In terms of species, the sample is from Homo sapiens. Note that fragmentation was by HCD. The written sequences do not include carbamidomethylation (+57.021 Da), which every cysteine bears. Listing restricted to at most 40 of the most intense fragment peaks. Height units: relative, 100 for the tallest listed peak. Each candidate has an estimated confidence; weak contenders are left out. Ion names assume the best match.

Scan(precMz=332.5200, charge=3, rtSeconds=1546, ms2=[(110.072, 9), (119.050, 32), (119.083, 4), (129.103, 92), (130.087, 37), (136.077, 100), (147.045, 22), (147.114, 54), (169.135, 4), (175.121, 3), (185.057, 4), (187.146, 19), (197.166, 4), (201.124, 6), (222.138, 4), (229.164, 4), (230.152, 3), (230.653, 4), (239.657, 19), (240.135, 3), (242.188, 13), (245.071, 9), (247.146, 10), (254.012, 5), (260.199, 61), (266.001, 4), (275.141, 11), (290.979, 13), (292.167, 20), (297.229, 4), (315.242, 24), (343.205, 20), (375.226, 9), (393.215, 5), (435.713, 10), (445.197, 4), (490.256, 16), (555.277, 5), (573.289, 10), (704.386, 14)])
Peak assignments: y1 147.114 | y2 260.199 | y3 375.226 | y4 490.256 | y6 704.386 | b2 292.167 | b3 393.215 | y1-H2O 129.103 | y1-NH3 130.087 | y2-H2O 242.188 | b2-NH3 275.141 | int KT 230.152 | int TIDD 445.197 | Imm-Y 136.077
Peptide: YKTIDDLK [99%]
Mods: none; Share of listed intensity explained: 63%; Backbone bonds with an ion: 6 of 7; Protein match: Keratin, type I cytoskeletal 10 (KRT10, P13645); Protein's organism: Homo sapiens; Residues whose order the peaks leave open: Y1-K2